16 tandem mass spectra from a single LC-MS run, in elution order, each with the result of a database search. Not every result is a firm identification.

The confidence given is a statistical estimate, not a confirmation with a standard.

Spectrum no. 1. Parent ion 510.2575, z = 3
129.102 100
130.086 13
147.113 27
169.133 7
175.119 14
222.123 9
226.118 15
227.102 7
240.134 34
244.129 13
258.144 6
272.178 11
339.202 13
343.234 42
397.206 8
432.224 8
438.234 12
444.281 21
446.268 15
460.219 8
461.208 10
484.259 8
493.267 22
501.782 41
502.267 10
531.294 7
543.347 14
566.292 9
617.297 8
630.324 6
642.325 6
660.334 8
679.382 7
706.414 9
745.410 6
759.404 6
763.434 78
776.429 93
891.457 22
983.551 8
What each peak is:
mz,ion
175.119,y1+
397.206,b11-H2O++
461.208,y5+
484.259,b6+
617.297,y7+
Shortlist:
1. RGGGVGVGGGGTGVGGGDR (about even)

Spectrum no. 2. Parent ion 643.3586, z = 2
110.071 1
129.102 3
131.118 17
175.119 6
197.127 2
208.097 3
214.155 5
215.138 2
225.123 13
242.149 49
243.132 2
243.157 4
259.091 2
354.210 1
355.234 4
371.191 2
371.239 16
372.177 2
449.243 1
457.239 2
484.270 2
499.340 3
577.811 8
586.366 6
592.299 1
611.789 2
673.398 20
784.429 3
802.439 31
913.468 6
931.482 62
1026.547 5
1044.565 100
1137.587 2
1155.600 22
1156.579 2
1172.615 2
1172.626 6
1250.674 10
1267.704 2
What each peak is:
mz,ion
175.119,y1+
197.127,internal PV
214.155,a2+
215.138,internal IE-CO
225.123,b2-NH3+
242.149,b2+
243.132,internal IE
259.091,internal EE
354.210,y3-NH3+
355.234,b3+
371.191,internal QIE
371.239,y3+
372.177,internal IEE
457.239,y8-H2O++
577.811,y10-H2O++
586.366,y5+
673.398,y6+
784.429,y7-H2O+
802.439,y7+
913.468,y8-H2O+
931.482,y8+
1026.547,y9-H2O+
1044.565,y9+
1155.600,y10-NH3+
1172.626,y10+
Shortlist:
1. LQIEESSKPVR (almost certain)
Formula: C55H96N16O19
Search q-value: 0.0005

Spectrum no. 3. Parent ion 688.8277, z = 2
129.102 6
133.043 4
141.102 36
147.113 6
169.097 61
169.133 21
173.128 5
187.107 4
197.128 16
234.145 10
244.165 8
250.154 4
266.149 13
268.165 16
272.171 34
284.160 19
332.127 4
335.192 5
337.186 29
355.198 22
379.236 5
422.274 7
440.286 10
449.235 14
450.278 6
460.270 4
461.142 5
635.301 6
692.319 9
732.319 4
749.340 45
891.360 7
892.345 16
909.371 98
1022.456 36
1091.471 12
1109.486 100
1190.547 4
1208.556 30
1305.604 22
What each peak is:
mz,ion
129.102,y1-H2O+
133.043,immonium C(cam)
141.102,a2+
147.113,y1+
169.097,b2+
169.133,internal PV-CO
187.107,internal VS
197.128,internal PV
234.145,y2+
250.154,b3-H2O+
266.149,internal PVS-H2O
268.165,b3+
284.160,internal PVS
335.192,y3+
337.186,b4-H2O+
355.198,b4+
449.235,y4+
635.301,y6+
692.319,y7+
732.319,y8-NH3+
749.340,y8+
891.360,y9-H2O+
892.345,y9-NH3+
909.371,y9+
1022.456,y10+
1091.471,y11-H2O+
1109.486,y11+
1190.547,y12-H2O+
1208.556,y12+
1305.604,y13+
Shortlist:
1. APVSIC[+57.0215]GGGENTSK (almost certain)
Formula: C55H93N17O22S
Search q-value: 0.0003

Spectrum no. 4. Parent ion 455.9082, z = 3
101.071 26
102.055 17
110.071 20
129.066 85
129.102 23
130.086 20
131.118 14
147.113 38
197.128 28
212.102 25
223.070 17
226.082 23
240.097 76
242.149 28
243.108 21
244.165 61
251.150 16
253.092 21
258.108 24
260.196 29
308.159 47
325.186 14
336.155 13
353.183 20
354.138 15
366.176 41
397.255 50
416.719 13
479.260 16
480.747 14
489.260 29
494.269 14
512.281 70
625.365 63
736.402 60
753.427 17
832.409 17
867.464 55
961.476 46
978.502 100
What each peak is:
mz,ion
101.071,immonium Q
102.055,a1+
110.071,immonium H
129.102,y1-H2O+
130.086,y1-NH3+
147.113,y1+
240.097,b2-H2O+
242.149,internal QI
243.108,internal QN
251.150,internal HL
253.092,internal DH
258.108,b2+
260.196,y2+
353.183,b3-H2O+
366.176,internal LDH
397.255,y3+
479.260,internal LDHL
489.260,y8-H2O++
494.269,y4-H2O+
512.281,y4+
625.365,y5+
736.402,y6-NH3+
753.427,y6+
867.464,y7+
978.502,y8-NH3+
Shortlist:
1. EQIQNQLDHLK (almost certain)
Formula: C58H96N18O20
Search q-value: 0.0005

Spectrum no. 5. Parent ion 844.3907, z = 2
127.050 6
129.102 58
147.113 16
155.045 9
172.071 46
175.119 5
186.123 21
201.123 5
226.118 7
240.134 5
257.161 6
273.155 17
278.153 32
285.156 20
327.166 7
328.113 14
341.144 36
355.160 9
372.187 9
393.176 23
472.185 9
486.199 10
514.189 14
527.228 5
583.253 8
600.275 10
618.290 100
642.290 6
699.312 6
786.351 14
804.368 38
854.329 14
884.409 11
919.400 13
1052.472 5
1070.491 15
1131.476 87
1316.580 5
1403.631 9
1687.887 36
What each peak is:
mz,ion
129.102,y1-H2O+
147.113,y1+
155.045,b2-NH3+
172.071,b2+
186.123,internal GK
201.123,internal LS
226.118,internal PQ
257.161,a3+
273.155,internal SGK
278.153,y2+
285.156,b3+
328.113,internal PDD
341.144,internal PQD
355.160,b4-NH3+
372.187,b4+
393.176,y3+
472.185,internal PQDM
514.189,internal PDDW
527.228,b10-NH3++
600.275,y5-H2O+
618.290,y5+
786.351,y6-H2O+
804.368,y6+
884.409,b9+
919.400,y7+
1052.472,b10-H2O+
1070.491,b10+
1131.476,y9+
1316.580,y11+
1403.631,y12+
Shortlist:
1. GNLSGKPDDWPQDMK (almost certain)
Formula: C72H110N20O25S
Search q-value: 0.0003

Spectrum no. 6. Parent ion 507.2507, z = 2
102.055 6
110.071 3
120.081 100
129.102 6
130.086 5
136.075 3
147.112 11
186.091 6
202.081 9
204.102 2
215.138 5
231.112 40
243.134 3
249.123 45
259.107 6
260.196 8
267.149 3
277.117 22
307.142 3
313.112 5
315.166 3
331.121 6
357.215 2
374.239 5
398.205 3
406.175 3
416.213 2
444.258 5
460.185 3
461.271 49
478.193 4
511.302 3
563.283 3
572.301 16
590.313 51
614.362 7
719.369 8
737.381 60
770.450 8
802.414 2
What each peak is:
mz,ion
102.055,a1+
120.081,immonium F
129.102,y1-H2O+
130.086,y1-NH3+
147.112,y1+
202.081,internal SN
249.123,a2+
259.107,b2-H2O+
260.196,y2+
277.117,b2+
313.112,internal ESN-H2O
315.166,internal SNI
331.121,internal ESN
357.215,y3-NH3+
374.239,y3+
406.175,b3-H2O+
461.271,y4+
478.193,internal FESN
572.301,y5-H2O+
590.313,y5+
719.369,y6-H2O+
737.381,y6+
Shortlist:
1. EFFESNIK (almost certain)
Formula: C47H68N10O15
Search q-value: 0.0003

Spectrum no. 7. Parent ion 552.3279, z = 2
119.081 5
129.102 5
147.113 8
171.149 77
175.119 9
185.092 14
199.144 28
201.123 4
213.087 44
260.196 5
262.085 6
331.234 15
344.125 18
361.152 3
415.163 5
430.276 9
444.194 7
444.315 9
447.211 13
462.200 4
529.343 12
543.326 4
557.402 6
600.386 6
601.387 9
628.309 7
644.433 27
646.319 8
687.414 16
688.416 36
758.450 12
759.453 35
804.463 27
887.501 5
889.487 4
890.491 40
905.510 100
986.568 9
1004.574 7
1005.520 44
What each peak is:
mz,ion
129.102,y1-H2O+
147.113,y1+
171.149,a2+
199.144,b2+
201.123,internal VT
260.196,y2+
262.085,internal TC[+57.0215]
331.234,y3+
361.152,internal VTC[+57.0215]
444.315,y4+
462.200,internal TC[+57.0215]SL
543.326,precursor-H2O++
557.402,y5+
644.433,y6+
804.463,y7+
887.501,y8-H2O+
905.510,y8+
986.568,y9-H2O+
1004.574,y9+
Shortlist:
1. VVTC[+57.0215]SLLALK (almost certain)
Formula: C49H90N12O14S
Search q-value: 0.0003

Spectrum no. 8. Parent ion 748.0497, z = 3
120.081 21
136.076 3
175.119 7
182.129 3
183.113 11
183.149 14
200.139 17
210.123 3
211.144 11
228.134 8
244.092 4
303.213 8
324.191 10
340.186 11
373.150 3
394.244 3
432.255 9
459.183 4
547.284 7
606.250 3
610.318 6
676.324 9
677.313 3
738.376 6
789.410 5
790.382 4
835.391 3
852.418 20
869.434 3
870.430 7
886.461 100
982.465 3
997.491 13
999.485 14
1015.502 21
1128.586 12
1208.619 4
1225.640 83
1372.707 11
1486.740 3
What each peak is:
mz,ion
120.081,immonium F
175.119,y1+
183.149,internal PL-CO
200.139,a2+
210.123,b2-H2O+
211.144,internal PL
228.134,b2+
244.092,internal DQ
303.213,y2+
324.191,b3-NH3+
340.186,internal PLE
394.244,b4-H2O+
432.255,y3+
459.183,internal TDQN
547.284,y4+
610.318,b6-H2O+
676.324,y5+
738.376,b7-H2O+
789.410,y6+
852.418,b8-H2O+
869.434,y7-NH3+
870.430,b8+
886.461,y7+
997.491,y8-H2O+
999.485,b9-H2O+
1015.502,y8+
1128.586,y9+
1208.619,y10-NH3+
1225.640,y10+
1372.707,y11+
1486.740,y12+
Shortlist:
1. QVLATDQNFPLEPIEDEKR (almost certain)
Formula: C98H156N26O34
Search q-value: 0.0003

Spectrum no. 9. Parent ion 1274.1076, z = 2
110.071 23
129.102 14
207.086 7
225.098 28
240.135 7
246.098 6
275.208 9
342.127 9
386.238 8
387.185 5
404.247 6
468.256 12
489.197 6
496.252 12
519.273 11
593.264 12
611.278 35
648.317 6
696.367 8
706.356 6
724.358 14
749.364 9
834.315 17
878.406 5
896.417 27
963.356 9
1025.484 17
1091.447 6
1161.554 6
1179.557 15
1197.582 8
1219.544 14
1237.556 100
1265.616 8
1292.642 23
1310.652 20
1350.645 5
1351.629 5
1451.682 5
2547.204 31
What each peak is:
mz,ion
110.071,immonium H
129.102,y1-H2O+
207.086,b2-H2O+
225.098,b2+
275.208,y2+
342.127,internal PDE
386.238,y3-H2O+
387.185,internal TGID
404.247,y3+
468.256,a5+
489.197,internal PDEF
496.252,b5+
519.273,y4+
593.264,b6-H2O+
611.278,b6+
648.317,y5+
696.367,a7+
706.356,b7-H2O+
724.358,b7+
749.364,y6+
878.406,b9-H2O+
896.417,b9+
1025.484,y8+
1179.557,b12-H2O+
1197.582,b12+
1219.544,y10-H2O+
1237.556,y10+
1265.616,precursor-NH3++
1292.642,b13-H2O+
1310.652,b13+
1350.645,y11+
1451.682,y12+
2547.204,precursor+
Shortlist:
1. HSTGIDIGDSLTIPDEFTEDEKK (almost certain)
Formula: C109H171N27O43
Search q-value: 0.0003

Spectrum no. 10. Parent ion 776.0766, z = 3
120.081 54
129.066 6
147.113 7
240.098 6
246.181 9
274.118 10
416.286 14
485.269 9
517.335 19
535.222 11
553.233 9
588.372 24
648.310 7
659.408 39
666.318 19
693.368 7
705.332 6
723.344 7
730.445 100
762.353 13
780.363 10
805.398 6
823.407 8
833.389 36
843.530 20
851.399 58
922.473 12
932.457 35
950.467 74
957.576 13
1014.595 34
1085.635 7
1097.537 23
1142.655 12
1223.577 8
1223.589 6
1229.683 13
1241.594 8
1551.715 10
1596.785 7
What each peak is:
mz,ion
120.081,immonium F
129.066,internal GA
147.113,y1+
240.098,b2-H2O+
246.181,y2+
416.286,y4+
517.335,y5+
535.222,b5-H2O+
553.233,b5+
588.372,y6+
648.310,b6-H2O+
659.408,y7+
666.318,b6+
705.332,b7-H2O+
723.344,b7+
730.445,y8+
762.353,b8-H2O+
780.363,b8+
823.407,a9+
833.389,b9-H2O+
843.530,y9+
851.399,b9+
922.473,a10+
932.457,b10-H2O+
950.467,b10+
957.576,y10+
1014.595,y11+
1085.635,y12+
1097.537,b11+
1142.655,y13+
1223.577,b13-H2O+
1229.683,y14+
1241.594,b13+
1596.785,b17+
Shortlist:
1. EQASHLGGAVFSGAGNIAAATGLVK (almost certain)
Formula: C101H164N30O33
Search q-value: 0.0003

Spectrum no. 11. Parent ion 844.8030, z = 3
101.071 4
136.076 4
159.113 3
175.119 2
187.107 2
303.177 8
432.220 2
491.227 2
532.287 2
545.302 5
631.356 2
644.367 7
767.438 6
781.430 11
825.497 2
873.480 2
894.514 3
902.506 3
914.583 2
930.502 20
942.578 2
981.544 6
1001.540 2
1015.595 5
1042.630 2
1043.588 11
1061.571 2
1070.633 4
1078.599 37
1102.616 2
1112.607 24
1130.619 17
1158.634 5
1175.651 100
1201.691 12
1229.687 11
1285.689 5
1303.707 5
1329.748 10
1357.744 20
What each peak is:
mz,ion
101.071,immonium Q
136.076,immonium Y
159.113,internal SV-CO
175.119,y1+
187.107,internal SV
303.177,y2+
432.220,y3+
532.287,internal PPSLH
545.302,y4+
631.356,internal PPSLHV
644.367,y5+
767.438,b7+
781.430,y6+
894.514,y7+
902.506,a8+
930.502,b8+
981.544,y8+
1015.595,a9+
1043.588,b9+
1061.571,y9-NH3+
1078.599,y9+
1102.616,a10+
1112.607,b10-H2O+
1130.619,b10+
1158.634,y10-NH3+
1175.651,y10+
1201.691,a11+
1229.687,b11+
1285.689,y11-H2O+
1303.707,y11+
1329.748,a12+
1357.744,b12+
Shortlist:
1. ATDLRPIYISVQPPSLHVLEQR (almost certain)
Formula: C114H186N32O33
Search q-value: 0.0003

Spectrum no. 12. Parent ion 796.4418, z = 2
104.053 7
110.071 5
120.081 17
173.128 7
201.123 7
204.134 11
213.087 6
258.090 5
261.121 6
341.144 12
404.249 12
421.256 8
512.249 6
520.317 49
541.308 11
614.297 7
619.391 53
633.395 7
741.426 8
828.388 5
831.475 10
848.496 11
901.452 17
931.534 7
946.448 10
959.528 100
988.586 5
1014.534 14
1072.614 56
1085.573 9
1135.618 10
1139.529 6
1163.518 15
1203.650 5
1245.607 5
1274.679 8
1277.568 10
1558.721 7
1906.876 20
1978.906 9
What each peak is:
mz,ion
104.053,immonium M
213.087,b2-H2O+
520.317,y4+
633.395,y5+
828.388,b7-H2O+
988.586,y8+
1135.618,y9+
Shortlist:
1. ETIIM[+15.9949]NQILPYIK (highly likely)
Formula: C73H122N16O21S
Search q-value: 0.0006

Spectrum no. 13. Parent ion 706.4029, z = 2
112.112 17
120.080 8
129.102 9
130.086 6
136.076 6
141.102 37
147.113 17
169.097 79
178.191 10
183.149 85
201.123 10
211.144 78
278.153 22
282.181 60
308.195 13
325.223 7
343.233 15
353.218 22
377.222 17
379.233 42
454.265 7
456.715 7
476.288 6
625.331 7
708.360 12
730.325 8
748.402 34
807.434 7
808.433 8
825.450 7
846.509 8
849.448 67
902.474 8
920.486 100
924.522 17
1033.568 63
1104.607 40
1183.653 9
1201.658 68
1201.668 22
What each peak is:
mz,ion
129.102,y1-H2O+
130.086,y1-NH3+
141.102,internal PA-CO
147.113,y1+
169.097,internal PA
183.149,a2+
201.123,internal TV
211.144,b2+
282.181,internal PAL
308.195,b3+
379.233,b4+
902.474,y9-H2O+
920.486,y9+
1033.568,y10+
1104.607,y11+
1183.653,y12-H2O+
1201.658,y12+
Shortlist:
1. LPPALLTTVGMNGK (highly likely)
Formula: C63H110N16O18S
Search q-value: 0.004

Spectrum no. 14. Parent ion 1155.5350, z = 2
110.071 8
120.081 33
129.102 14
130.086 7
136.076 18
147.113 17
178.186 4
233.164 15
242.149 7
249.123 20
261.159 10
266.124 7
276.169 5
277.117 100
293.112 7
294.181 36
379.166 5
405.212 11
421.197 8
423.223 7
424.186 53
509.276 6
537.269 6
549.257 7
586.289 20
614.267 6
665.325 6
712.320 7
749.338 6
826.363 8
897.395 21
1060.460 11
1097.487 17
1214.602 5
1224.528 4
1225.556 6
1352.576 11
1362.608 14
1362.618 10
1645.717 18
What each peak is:
mz,ion
110.071,immonium H
120.081,immonium F
129.102,y1-H2O+
130.086,y1-NH3+
136.076,immonium Y
147.113,y1+
233.164,internal FL-CO
242.149,internal LQ
249.123,a2+
261.159,internal FL
266.124,internal HQ
276.169,y2-H2O+
277.117,b2+
293.112,internal YE
294.181,y2+
405.212,y3-H2O+
421.197,internal PWH
423.223,y3+
424.186,b3+
509.276,a4+
537.269,b4+
549.257,y8++
586.289,y4+
665.325,b5+
712.320,internal PWHQY
749.338,y5+
826.363,internal PWHQYN
1097.487,y8+
1225.556,y9+
1362.608,y10+
1645.717,y12+
Shortlist:
1. FEFLQPWHQYNAYYEFK (almost certain)
Formula: C115H144N24O28
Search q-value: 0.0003

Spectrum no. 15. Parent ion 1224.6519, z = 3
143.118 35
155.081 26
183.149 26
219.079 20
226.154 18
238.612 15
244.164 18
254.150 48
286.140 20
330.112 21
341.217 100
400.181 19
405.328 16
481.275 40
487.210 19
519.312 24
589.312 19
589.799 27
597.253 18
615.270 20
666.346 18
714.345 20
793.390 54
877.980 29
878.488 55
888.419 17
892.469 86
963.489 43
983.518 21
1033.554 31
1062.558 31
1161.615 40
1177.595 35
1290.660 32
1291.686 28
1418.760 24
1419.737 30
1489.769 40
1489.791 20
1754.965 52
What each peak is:
mz,ion
143.118,a2+
155.081,internal PG
219.079,internal AM[+15.9949]
254.150,internal PGV
286.140,internal AVD
341.217,internal VQI
481.275,internal PGVVQ
519.312,y5+
589.312,b13++
793.390,b9+
877.980,y17++
878.488,y17++ isotope
892.469,b10+
963.489,b11+
1033.554,y10+
1062.558,b12+
1161.615,y11+
1177.595,b13+
1290.660,b14+
1418.760,b15+
1489.769,b16+
1489.791,y29++
1754.965,y17+
Shortlist:
1. IGGQGSGHVVAVDLQAM[+15.9949]APLPGVVQIQGDITQLSTAK (highly likely)
Formula: C159H267N45O52S
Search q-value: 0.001

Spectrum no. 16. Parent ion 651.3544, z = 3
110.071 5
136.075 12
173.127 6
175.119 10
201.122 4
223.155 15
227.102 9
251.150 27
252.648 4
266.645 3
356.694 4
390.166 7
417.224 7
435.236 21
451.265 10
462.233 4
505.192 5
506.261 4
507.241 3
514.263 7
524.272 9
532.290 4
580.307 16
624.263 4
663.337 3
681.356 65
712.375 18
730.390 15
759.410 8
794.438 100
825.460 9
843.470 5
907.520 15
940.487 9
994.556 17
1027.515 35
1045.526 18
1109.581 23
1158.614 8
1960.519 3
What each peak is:
mz,ion
110.071,immonium H
136.075,immonium Y
173.127,internal SI-CO
175.119,y1+
201.122,internal SI
223.155,a2+
251.150,b2+
266.645,b5++
356.694,b7-H2O++
417.224,b4-H2O+
435.236,b4+
451.265,y3+
507.241,internal ITEY
514.263,b10-H2O++
524.272,internal PPTLD
532.290,b5+
580.307,y4+
681.356,y5+
712.375,b7-H2O+
730.390,b7+
759.410,y13++
794.438,y6+
825.460,b8-H2O+
843.470,b8+
907.520,y7+
940.487,b9-H2O+
994.556,y8+
1027.515,b10-H2O+
1045.526,b10+
1109.581,y9+
1158.614,b11+
Shortlist:
1. HLPSPPTLDSIITEYLR (almost certain)
Formula: C89H142N22O27
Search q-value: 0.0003

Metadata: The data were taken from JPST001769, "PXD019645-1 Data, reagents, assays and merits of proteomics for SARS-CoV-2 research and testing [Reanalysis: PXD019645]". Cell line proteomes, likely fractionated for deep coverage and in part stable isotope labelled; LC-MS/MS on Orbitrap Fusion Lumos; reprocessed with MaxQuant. Digestion: trypsin. MS instrument: Orbitrap Fusion Lumos.